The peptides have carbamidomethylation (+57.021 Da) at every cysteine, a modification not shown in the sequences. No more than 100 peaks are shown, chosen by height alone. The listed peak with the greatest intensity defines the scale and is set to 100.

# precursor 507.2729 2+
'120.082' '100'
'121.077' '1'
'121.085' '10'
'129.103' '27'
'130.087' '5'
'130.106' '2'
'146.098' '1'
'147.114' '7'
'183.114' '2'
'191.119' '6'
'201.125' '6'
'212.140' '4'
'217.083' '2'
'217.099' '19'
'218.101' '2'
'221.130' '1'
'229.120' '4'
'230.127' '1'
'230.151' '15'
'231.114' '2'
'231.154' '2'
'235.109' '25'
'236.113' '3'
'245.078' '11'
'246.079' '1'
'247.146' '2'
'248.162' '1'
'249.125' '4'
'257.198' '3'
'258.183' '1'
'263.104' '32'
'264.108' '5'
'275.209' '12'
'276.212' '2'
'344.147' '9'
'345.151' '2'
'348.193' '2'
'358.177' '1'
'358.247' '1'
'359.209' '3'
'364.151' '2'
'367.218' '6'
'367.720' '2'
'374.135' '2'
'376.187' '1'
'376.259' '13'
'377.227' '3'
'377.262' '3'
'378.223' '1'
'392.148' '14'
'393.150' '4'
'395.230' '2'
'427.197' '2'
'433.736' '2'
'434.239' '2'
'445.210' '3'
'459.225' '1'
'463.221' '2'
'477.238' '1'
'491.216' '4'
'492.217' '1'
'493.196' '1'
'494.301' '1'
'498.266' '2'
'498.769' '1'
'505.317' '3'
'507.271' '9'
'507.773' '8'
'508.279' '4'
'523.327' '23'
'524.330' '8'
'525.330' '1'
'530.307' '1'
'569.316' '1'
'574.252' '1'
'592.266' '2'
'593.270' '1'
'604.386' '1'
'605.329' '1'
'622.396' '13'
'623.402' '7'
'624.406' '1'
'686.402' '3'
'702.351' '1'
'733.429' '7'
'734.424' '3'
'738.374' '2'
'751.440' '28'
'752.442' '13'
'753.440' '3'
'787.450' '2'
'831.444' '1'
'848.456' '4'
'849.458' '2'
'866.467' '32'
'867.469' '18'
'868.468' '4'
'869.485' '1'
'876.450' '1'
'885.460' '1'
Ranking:
1) FDEVFTKK | confident, 99%
PTMs: none
Chemical formula: C48H72N10O14
Monoisotopic mass: 1012.5229 Da
Precursor mass error: +8.2 ppm
Protein: Coiled-coil domain-containing protein 117 (CCDC117, Q8IWD4)
Protein positions: 189-196
Measured neutral mass: 1012.531 Da
Order not fixed by the main ion series: none
Peak annotations: 120.082 (Imm-F) | 121.085 (Imm-F M+1) | 129.103 (y1-18) | 130.087 (y1-17) | 130.106 (y1-18 M+1) | 147.114 (y1) | 201.125 (int. EV-28) | 212.140 (int. TK-18) | 217.083 (int. DE-28) | 221.130 (int. FT-28) | 229.120 (int. EV) | 230.151 (int. TK) | 231.114 (int. FT-18) | 231.154 (int. TK M+1) | 235.109 (a2) | 236.113 (a2 M+1) | 245.078 (int. DE) | 246.079 (int. DE M+1) | 247.146 (int. VF) | 249.125 (int. FT) | 257.198 (y2-18) | 258.183 (y2-17) | 263.104 (b2) | 264.108 (b2 M+1) | 275.209 (y2) | 276.212 (y2 M+1) | 344.147 (int. DEV) | 345.151 (int. DEV M+1) | 348.193 (int. VFT) | 358.177 (int. EVF-18) | 358.247 (y3-18) | 364.151 (a3) | 367.218 (y6-18(2+)) | 367.720 (y6-18(2+) M+1) | 374.135 (b3-18) | 376.187 (int. EVF) | 376.259 (y3) | 377.262 (y3 M+1) | 392.148 (b3) | 393.150 (b3 M+1) | 433.736 (y7(2+)) | 434.239 (y7(2+) M+1) | 463.221 (a4) | 477.238 (int. EVFT) | 491.216 (b4) | 492.217 (b4 M+1) | 498.266 (prec-18(2+)) | 498.769 (prec-18(2+) M+1) | 505.317 (y4-18) | 507.271 (prec(2+)) | 507.773 (prec(2+) M+1) | 508.279 (prec(2+) M+2) | 523.327 (y4) | 524.330 (y4 M+1) | 525.330 (y4 M+2) | 604.386 (y5-18) | 622.396 (y5) | 623.402 (y5 M+1) | 624.406 (y5 M+2) | 733.429 (y6-18) | 751.440 (y6) | 752.442 (y6 M+1) | 753.440 (y6 M+2) | 848.456 (y7-18) | 849.458 (y7-18 M+1) | 866.467 (y7) | 867.469 (y7 M+1) | 868.468 (y7 M+2)

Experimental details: Sample origin: Homo sapiens. For these spectra the fragmentation method was HCD.